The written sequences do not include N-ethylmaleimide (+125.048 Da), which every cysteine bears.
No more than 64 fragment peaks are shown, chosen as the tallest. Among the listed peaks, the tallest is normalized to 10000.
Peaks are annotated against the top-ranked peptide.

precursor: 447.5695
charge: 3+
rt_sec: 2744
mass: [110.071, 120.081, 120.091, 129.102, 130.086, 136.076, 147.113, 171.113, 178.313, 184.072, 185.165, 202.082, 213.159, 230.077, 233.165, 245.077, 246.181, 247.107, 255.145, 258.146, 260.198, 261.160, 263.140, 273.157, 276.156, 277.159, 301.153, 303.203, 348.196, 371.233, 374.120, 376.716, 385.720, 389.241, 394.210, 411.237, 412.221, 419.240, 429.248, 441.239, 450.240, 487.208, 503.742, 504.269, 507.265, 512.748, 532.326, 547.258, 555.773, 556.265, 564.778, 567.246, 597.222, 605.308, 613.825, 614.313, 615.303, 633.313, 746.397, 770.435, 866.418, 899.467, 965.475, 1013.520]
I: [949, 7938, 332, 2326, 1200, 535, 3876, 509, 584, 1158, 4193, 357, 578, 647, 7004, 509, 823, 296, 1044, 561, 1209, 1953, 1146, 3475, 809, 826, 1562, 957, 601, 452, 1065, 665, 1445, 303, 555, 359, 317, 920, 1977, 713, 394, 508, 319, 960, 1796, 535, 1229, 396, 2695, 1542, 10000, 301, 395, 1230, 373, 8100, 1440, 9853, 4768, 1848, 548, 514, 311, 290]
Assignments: y2 +PF at 263.140; y3 +R at 419.240; y4 +I at 532.326; y6 +HT at 770.435; y6++ at 385.720; y7 +E at 899.467; y7++ at 450.240; y8 +N at 1013.520; y8++ at 507.265; y9++ +D at 564.778; y10++ +V at 614.313; b2 +LV at 213.159; y6-H2O++ at 376.716; y7-H2O++ at 441.239; y9-H2O++ at 555.773; y9-NH3++ at 556.265; y10-H2O++ at 605.308; a2 at 185.165; internal-DN-CO at 202.082; internal-DN at 230.077; Imm-H at 110.071; Imm-F at 120.081
Rank 1: LVDNEHTIRPF
Confidence: 0.99
Modifications: none
Calculated mass: 1339.6884 Da
Mass error: -1.3 ppm
Termini: one end was not made by the enzyme
Residues the ladder does not order: H6-T7, P10-F11

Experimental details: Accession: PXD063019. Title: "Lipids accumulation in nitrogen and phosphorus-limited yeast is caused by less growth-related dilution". The study's record names Yarrowia lipolytica and Rhodotorula toruloides. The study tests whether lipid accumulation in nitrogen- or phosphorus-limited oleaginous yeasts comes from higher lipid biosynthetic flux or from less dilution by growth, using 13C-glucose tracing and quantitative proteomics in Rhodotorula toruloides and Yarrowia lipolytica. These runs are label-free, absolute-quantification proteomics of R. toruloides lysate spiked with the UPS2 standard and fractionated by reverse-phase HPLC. Digestion protease: trypsin. The technique used to fragment the peptides was HCD.